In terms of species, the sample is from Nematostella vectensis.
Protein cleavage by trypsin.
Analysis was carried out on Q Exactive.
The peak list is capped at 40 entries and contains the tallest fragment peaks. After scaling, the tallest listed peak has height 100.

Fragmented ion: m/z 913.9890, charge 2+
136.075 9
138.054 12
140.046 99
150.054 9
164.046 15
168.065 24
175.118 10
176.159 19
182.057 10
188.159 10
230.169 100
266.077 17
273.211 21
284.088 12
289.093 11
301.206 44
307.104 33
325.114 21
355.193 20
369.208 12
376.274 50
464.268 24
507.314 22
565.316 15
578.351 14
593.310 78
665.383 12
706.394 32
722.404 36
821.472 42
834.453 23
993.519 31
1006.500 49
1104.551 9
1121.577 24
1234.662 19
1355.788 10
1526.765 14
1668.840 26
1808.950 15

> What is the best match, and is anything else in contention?
  (tmt)-AYEIQGDVGSAMK(tmt) (very high)

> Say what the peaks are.
imm. Y: 136.075
cleaved tag: 230.169
a1: 273.211
b1: 301.206
y1: 376.274
b2: 464.268
y2: 507.314
a3: 565.316
y3: 578.351
b3: 593.310
y4: 665.383
b4: 706.394
y5: 722.404
y6: 821.472
b5: 834.453
y8: 993.519
b7: 1006.500
y9-NH3: 1104.551
y9: 1121.577
y10: 1234.662
y12: 1526.765

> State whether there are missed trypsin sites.
Zero.

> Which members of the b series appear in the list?
b1, b2, b3, b4, b5 and b7.